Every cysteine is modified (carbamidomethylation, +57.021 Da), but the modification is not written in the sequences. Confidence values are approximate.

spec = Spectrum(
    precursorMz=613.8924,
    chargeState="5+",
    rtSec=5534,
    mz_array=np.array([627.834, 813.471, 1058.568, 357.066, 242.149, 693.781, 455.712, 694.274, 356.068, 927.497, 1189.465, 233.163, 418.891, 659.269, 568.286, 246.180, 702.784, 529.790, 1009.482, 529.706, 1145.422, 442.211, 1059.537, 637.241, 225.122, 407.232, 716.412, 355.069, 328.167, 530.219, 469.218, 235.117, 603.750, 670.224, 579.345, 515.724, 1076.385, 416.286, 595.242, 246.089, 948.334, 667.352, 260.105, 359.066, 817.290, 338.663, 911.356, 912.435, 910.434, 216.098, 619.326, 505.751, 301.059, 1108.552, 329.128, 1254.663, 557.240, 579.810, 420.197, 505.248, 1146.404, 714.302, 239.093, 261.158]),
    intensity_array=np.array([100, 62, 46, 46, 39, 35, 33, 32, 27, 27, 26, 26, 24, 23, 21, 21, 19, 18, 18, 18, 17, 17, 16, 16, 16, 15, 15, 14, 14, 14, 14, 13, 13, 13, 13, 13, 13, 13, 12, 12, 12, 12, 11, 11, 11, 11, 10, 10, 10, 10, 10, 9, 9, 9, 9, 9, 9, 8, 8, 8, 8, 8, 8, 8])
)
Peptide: LQCDQHEFMQSFFLPVMNPHYAVVK
Confidence: confident
Mods: only the fixed ones
Theoretical neutral mass: 3064.4398 Da
Bond coverage: 12 of 24
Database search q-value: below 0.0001
Protein: Rhamnogalacturonan lyase domain-containing protein (NITMOv2_3655, A0A0K2GHF5)
Order taken from the database: L1-Q2, C3-E7, F8-M9, F12-L14, P15-M17, A22-V23, V24-K25
Annotation:
- y11²⁺, 627.834
- b2, 242.149
- b11-H2O²⁺, 693.781
- b11-NH3²⁺, 694.274
- y8, 927.497
- b9, 1189.465
- internal-FL-CO, 233.163
- y11³⁺, 418.891
- b10²⁺, 659.269
- internal-PHYAV, 568.286
- y2, 246.180
- b11²⁺, 702.784
- internal-PVMN, 442.211
- b2-NH3, 225.122
- y7²⁺, 407.232
- y6, 716.412
- internal-PVM, 328.167
- internal-PHYA, 469.218
- internal-PH, 235.117
- y5, 579.345
- y4, 416.286
- b9²⁺, 595.242
- internal-MN, 246.089
- internal-PHYAVV, 667.352
- internal-MQ, 260.105
- b7, 911.356
- internal-QS, 216.098
- y11-NH3²⁺, 619.326
- y11, 1254.663
- internal-FL, 261.158

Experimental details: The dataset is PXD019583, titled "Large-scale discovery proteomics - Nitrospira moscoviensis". The sample derives from Nitrospira moscoviensis. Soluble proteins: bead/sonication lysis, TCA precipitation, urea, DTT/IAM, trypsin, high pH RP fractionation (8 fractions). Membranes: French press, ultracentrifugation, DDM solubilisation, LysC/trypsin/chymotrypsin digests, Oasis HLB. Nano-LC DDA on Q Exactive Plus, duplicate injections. Conditions of this sample: run type: fraction series; strain: M-1; genome: NZ_CP011801.1; material: cells; medium: NOB mineral salts medium with nitrite; setting: membrane bioreactor, steady state; extract: soluble protein fraction, high pH reversed-phase fractionated; fraction: high pH fraction 8. The proteins had been digested by trypsin.